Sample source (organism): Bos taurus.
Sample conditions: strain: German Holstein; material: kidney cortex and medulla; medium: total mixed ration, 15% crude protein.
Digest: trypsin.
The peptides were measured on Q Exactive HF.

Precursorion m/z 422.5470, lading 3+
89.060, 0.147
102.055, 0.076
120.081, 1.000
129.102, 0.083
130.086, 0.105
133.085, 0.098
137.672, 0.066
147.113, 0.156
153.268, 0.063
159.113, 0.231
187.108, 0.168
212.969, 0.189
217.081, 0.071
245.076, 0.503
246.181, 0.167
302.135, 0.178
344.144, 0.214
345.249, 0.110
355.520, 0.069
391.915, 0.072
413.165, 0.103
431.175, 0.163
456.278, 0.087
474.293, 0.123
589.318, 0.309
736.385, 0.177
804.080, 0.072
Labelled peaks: 102.06 [imm E] | 120.08 [imm F] | 129.10 [y1-H2O] | 130.09 [y1-NH3] | 147.11 [y1] | 159.11 [a2] | 187.11 [b2] | 217.08 [int DE-CO] | 245.08 [int DE] | 246.18 [y2] | 302.14 [b3] | 344.14 [int VDE] | 345.25 [y3] | 413.17 [b4-H2O] | 431.18 [b4] | 456.28 [y4-H2O] | 474.29 [y4] | 589.32 [y5] | 736.39 [y6]
What it could be:
  SVDEVFDEVVK | 99%
Calculated monoisotopic mass: 1264.6187 Da
Mass error: +0.4 ppm
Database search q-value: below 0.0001
Protein: UMP-CMP kinase (CMPK1, Q2KIW9)
Residues: 180-190
Neutral mass: 1264.619 Da